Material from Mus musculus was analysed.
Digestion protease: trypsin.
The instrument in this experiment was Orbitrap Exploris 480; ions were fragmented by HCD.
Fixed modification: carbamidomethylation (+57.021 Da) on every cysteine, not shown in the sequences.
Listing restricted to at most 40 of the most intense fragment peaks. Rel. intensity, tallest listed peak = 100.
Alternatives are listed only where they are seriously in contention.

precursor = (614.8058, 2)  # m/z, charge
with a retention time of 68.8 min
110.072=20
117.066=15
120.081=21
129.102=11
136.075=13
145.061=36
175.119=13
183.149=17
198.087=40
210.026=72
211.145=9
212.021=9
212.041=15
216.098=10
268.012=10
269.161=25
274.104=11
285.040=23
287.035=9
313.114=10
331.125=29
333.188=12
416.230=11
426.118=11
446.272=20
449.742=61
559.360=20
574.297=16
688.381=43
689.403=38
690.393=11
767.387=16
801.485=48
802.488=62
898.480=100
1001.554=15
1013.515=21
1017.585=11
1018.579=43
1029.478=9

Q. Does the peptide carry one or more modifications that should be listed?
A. No, none to report.

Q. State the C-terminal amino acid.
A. Leucine or isoleucine, written L/I.

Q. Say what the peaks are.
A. 898.480 is y8; 449.742 is y8²⁺; 198.087 is b3-H2O; 145.061 is b2; 331.125 is b4; 269.161 is y2; 120.081 is Imm-F; 1013.515 is y9; 110.072 is Imm-H; 183.149 is internal-PL-CO; 574.297 is y5; 117.066 is a2; 274.104 is internal-SAD; 416.230 is y3; 216.098 is b3; 313.114 is b4-H2O; 211.145 is internal-PL

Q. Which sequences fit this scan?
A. GSADPLNSAFHL
ID confidence: confident, 99%

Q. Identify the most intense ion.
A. The signal at m/z 898.480 is annotated y8: the last 8 residues (PLNSAFHL), charge 1+.

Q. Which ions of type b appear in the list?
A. b2, b3 and b4.

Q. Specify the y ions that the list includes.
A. y2, y3, y5, y8 and y9.